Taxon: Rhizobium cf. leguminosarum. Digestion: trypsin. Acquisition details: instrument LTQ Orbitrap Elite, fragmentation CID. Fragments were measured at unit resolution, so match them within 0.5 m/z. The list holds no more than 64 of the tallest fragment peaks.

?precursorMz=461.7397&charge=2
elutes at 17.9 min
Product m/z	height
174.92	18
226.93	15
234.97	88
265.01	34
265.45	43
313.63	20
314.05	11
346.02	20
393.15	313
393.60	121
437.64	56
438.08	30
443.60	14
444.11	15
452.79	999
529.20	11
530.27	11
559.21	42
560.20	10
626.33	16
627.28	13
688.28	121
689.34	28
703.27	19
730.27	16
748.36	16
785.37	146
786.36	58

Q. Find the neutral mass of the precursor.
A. M = (m/z − 1.00728) × 2 = 921.465 Da.

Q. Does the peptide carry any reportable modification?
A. Negative.

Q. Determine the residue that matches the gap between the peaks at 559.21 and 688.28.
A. The two peaks differ by 129.07; this matches glutamate (E), residue mass 129.04.

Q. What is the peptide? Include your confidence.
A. HPEAALER
Estimated confidence: very likely, 95%
Close rivals: none found

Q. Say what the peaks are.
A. b2 (234.97), b3-H2O (346.02), y7^2 (393.15), precursor-H2O^2 (452.79), y5 (559.21), y5 13C (560.20), y6 (688.28), y6 13C (689.34), y7 (785.37), y7 13C (786.36)